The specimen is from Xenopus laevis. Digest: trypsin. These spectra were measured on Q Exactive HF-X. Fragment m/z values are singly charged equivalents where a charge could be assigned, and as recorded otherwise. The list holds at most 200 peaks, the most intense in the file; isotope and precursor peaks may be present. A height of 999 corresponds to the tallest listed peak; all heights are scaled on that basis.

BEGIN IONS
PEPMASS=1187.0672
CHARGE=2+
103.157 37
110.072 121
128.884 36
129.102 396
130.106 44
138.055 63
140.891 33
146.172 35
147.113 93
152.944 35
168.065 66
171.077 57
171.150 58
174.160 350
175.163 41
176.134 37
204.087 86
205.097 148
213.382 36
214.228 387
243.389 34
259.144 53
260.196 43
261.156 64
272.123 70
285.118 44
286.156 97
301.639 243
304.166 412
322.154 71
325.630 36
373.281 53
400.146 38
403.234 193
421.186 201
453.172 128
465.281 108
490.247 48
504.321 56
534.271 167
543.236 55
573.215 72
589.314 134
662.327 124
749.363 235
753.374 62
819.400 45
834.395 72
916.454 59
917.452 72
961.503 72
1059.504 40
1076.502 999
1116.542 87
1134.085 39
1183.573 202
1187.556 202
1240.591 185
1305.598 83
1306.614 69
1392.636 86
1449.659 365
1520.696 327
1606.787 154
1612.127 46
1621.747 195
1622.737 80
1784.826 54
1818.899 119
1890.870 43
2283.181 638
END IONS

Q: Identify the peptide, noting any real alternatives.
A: GFVVWYTAGSTQPTESQIC[+57.0215]GGK
Posterior probability: 0.99

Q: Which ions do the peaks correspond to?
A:
m/z 129.102: y1-H2O
m/z 130.106: y1-H2O iso1
m/z 147.113: y1
m/z 205.097: b2
m/z 261.156: y3
m/z 286.156: b3-H2O
m/z 304.166: b3
m/z 403.234: b4
m/z 421.186: y4
m/z 534.271: y5
m/z 589.314: b5
m/z 662.327: y6
m/z 749.363: y7
m/z 1076.502: y10
m/z 1305.598: y12
m/z 1392.636: y13
m/z 1449.659: y14
m/z 1520.696: y15
m/z 1621.747: y16
m/z 1622.737: y16 iso1
m/z 1784.826: y17

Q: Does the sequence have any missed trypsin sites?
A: Zero missed sites.

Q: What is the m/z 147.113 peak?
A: m/z 147.113 is labelled y1, which refers to the last residue (K), charge 1+.

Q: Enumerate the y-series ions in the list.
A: y1, y3, y4, y5, y6, y7, y10, y12, y13, y14, y15, y16 and y17.